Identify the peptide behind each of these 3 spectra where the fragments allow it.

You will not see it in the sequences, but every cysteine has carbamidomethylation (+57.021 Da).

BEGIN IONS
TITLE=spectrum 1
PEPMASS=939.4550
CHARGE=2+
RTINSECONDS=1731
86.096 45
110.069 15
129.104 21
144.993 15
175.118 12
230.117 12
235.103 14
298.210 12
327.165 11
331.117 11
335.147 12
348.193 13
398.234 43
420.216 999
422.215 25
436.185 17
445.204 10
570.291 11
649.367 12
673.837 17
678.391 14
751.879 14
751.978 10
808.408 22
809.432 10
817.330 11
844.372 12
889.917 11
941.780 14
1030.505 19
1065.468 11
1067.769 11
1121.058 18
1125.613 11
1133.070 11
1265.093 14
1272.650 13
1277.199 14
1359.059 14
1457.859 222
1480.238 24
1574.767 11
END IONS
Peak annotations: 86.096 imm(L/I), 175.118 y1, 348.193 a3, 445.204 b4-H2O, 678.391 y5, 808.408 y14 2+, 809.432 y6
Ranking:
#1 FDISGSLEGYMDFLKR, 90%
Calculated monoisotopic mass: 1876.9029 Da; Precursor error: -4.0 ppm

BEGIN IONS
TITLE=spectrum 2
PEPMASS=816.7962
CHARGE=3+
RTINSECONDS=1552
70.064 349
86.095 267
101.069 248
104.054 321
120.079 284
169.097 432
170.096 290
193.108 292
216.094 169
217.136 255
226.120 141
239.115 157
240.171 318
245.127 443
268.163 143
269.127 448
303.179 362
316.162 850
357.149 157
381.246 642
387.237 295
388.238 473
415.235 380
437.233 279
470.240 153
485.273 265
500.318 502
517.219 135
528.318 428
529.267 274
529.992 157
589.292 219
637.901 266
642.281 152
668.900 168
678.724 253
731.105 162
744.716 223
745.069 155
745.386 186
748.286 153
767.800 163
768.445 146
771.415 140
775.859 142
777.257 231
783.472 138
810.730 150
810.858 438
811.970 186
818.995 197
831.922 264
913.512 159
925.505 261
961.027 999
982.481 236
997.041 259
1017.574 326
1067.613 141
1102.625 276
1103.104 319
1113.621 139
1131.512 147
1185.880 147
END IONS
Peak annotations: 70.064 imm(P), 86.095 imm(L/I), 101.069 imm(Q), 104.054 imm(M), 120.079 imm(F), 217.136 a2, 245.127 b2, 268.163 PAV internal, 303.179 y2, 316.162 b3, 381.246 PAVL internal, 387.237 a4, 415.235 b4, 470.240 LPQM internal, 500.318 a5, 528.318 b5, 529.267 y4, 668.900 y11-H2O 2+, 771.415 y6, 961.027 y16 2+, 1017.574 y17 2+, 1102.625 y19 2+, 1113.621 y9
Ranking:
#1 FPAVLPQMPLQLIKTKNPEQR, 90%
Calculated monoisotopic mass: 2447.3723 Da; Precursor error: -2.2 ppm

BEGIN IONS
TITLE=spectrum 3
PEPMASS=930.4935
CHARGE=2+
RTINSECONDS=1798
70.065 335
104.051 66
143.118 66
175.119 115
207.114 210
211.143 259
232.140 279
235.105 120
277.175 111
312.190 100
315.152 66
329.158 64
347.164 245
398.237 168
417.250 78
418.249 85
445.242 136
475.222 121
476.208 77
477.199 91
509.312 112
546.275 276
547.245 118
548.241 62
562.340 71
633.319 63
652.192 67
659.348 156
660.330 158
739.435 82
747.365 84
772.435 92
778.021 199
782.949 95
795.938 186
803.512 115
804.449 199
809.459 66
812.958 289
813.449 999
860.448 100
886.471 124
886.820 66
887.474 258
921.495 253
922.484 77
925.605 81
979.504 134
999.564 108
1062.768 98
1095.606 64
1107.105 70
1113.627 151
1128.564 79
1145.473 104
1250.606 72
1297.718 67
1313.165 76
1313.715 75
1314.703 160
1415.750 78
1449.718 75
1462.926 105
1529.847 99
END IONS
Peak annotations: 70.065 imm(P), 175.119 y1, 232.140 y2, 329.158 y3-NH3, 398.237 IGLN internal, 660.330 y6, 747.365 y7, 886.471 b8, 921.495 p-H2O 2+, 999.564 b9, 1095.606 b10-H2O, 1113.627 b10, 1314.703 b12
Ranking:
#1 YGVPIWIGLNSNVTNGR, 70%
#2 LLRM(ox)EPGTAAISRSWR, 5%
More than one peptide fits the precursor and some of the fragments.

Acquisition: The proteins had been digested by trypsin. Fragmentation: CID.